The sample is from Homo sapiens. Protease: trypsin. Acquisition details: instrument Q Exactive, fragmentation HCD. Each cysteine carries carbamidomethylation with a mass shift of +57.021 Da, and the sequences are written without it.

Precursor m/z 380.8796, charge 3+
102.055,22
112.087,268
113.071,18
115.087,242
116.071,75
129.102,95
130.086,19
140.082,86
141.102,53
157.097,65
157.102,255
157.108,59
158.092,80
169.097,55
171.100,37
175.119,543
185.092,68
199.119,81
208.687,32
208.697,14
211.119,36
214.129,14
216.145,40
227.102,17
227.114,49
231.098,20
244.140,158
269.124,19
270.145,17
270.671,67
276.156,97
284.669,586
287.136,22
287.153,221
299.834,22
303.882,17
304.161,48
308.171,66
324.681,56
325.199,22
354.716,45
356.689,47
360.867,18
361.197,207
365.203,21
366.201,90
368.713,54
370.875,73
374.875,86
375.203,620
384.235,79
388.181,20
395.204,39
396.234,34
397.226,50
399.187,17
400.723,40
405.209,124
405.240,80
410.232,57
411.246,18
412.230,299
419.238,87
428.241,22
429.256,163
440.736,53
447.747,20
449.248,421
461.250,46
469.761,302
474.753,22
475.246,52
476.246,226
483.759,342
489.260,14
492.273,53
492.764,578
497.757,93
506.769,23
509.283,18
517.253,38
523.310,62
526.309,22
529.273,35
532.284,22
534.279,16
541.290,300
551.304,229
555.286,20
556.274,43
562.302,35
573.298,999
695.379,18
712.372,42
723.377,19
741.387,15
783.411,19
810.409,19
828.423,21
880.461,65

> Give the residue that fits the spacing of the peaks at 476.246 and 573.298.
Difference 97.052, in line with proline (P) (residue mass 97.053).

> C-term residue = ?
Arginine, written R.

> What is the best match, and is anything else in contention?
RSPARPATER
Conf.: confident, 99%
Other possibilities: none

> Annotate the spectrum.
175.12,y1
304.16,y2
405.21,y3
476.25,y4
573.30,y5
287.15,y5(2+)
365.20,y6(2+)
400.72,y7(2+)
449.25,y8(2+)
299.83,y8(3+)
492.76,y9(2+)
244.14,b2
171.10,b3(2+)
412.23,b4
284.67,b5(2+)
368.71,b7(2+)
419.24,b8(2+)
483.76,b9(2+)
157.11,y1-H2O
158.09,y1-NH3
287.14,y2-NH3
388.18,y3-NH3
555.29,y5-H2O
556.27,y5-NH3
712.37,y6-NH3
356.69,y6-NH3(2+)
783.41,y7-NH3
880.46,y8-NH3
440.74,y8-NH3(2+)
227.11,b2-NH3
395.20,b4-NH3
551.30,b5-NH3
276.16,b5-NH3(2+)
324.68,b6-NH3(2+)
410.23,b8-H2O(2+)
474.75,b9-H2O(2+)
475.25,b9-NH3(2+)
216.15,a2
384.24,a4
374.88,precursor-H2O(3+)
375.20,precursor-NH3(3+)
141.10,internal PA-CO
157.10,internal SP-CO
169.10,internal PA
185.09,internal SP
231.10,internal TE
270.15,internal PAT
325.20,internal PAR
396.23,internal ARPA
399.19,internal PATE
102.06,immonium E
112.09,immonium R-NH3